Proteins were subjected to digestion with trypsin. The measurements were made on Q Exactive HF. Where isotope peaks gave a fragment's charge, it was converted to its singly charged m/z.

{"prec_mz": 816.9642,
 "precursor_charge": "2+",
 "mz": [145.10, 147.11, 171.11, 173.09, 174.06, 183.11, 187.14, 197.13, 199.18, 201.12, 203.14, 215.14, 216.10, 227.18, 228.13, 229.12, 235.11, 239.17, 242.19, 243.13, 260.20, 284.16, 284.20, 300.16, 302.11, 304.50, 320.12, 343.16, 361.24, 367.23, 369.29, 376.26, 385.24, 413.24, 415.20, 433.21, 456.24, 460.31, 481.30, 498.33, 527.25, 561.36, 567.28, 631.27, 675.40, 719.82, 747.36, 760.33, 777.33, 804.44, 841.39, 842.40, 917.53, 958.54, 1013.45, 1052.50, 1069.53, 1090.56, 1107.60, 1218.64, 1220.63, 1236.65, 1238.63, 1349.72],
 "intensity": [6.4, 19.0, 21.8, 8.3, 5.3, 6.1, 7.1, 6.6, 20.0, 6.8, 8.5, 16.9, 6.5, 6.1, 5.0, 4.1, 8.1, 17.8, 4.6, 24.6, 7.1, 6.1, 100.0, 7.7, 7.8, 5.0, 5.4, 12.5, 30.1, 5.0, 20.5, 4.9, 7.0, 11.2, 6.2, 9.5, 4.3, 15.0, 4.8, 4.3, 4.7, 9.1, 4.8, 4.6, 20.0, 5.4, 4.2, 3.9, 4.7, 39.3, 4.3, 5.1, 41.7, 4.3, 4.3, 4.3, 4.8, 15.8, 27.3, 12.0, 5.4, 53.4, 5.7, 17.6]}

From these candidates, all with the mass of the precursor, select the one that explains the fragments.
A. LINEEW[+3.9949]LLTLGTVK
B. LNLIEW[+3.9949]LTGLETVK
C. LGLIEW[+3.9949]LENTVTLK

C - LGLIEW[+3.9949]LENTVTLK.

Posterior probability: 90%
Matched peaks: 147.11 y1, 260.20 y2, 361.24 y3, 460.31 y4, 561.36 y5, 675.40 y6, 804.44 y7, 917.53 y8, 1107.60 y9, 1236.65 y10, 1349.72 y11, 171.11 b2, 284.20 b3, 242.19 y2-H2O, 1218.64 y10-H2O, 183.11 int TV-H2O, 187.14 int TL-CO, 197.13 int TL-H2O, 199.18 int LI-CO, 201.12 int TV, 215.14 int TL, 216.10 int NT, 227.18 int LI, 243.13 int IE, 302.11 int EW[+3.9949]-H2O, 320.12 int EW[+3.9949], 413.24 int GLIE, 415.20 int IEW[+3.9949]-H2O, 433.21 int IEW[+3.9949]